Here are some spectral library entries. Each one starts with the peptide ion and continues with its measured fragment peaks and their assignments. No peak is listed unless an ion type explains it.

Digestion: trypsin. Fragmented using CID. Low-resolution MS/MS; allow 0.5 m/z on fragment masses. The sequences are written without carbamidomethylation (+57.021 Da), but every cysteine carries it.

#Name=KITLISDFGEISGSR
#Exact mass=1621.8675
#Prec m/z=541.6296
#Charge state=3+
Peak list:
319.2 [424] <y3>
324.6 [67] <y6^2>
406.2 [520] <y4>
407.0 [82] <y4 M+1>
426.7 [135] <y8^2>
484.3 [75] <y9^2>
519.3 [176] <y5>
527.8 [163] <y10^2>
569.4 [214] <b5>
570.2 [102] <b5 M+1>
600.5 [136] <b11-18^2>
609.6 [913] <b11^2>
643.9 [108] <b12-18^2>
652.9 [999] <b12^2>
705.3 [102] <y7>
1104.6 [95] <b10>
Match probability: 99%

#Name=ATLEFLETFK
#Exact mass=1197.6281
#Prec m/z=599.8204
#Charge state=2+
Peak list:
395.2 [171] <y3>
524.2 [299] <y4>
564.2 [309] <y9^2>
590.6 [999] <prec-18^2>
637.3 [226] <y5>
784.4 [565] <y6>
785.3 [252] <y6 M+1>
913.4 [253] <y7>
1026.4 [280] <y8>
1027.4 [176] <y8 M+1>
Match probability: 99%